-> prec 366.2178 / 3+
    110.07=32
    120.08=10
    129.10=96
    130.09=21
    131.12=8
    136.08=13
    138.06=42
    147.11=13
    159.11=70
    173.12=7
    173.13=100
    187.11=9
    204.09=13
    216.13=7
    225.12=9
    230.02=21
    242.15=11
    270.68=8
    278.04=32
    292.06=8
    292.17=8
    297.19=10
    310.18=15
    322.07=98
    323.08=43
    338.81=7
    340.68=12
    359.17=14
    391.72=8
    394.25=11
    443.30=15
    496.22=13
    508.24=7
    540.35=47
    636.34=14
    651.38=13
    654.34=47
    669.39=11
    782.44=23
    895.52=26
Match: SVLQEPPAKK (confident, 99%)
Mods: none
Elemental formula: C49H85N13O15
Precursor mass error: +2.5 ppm
Backbone bonds with an ion: 5 of 9
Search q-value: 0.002
Measured neutral mass: 1095.632 Da
Order not shown by the fragments: S1-V2, L3-Q4, P7-K9
Identified fragments: 147.11 y1+; 443.30 y4+; 540.35 y5+; 270.68 y5++; 669.39 y6+; 187.11 b2+; 654.34 b6+; 129.10 y1-H2O+; 130.09 y1-NH3+; 651.38 y6-H2O+; 636.34 b6-H2O+; 159.11 a2+; 297.19 int PAK; 394.25 int PPAK

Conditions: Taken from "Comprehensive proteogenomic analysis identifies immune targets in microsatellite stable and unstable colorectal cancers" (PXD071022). The sample derives from Homo sapiens. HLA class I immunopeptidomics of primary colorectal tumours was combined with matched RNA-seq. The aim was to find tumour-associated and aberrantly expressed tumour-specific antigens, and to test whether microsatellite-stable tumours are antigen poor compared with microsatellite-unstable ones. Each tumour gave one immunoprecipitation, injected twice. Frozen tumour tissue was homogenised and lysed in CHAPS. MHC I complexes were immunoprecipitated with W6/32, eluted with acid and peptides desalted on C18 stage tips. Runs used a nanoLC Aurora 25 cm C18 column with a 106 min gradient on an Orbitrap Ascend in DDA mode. Sample details: material: primary tumor tissue (colon); clinical group: gastrointestinal stromal tumor; extract: HLA class I peptides (W6/32 immunoprecipitation). Prep note: protease digestion skipped. The measurements were made on Orbitrap Ascend.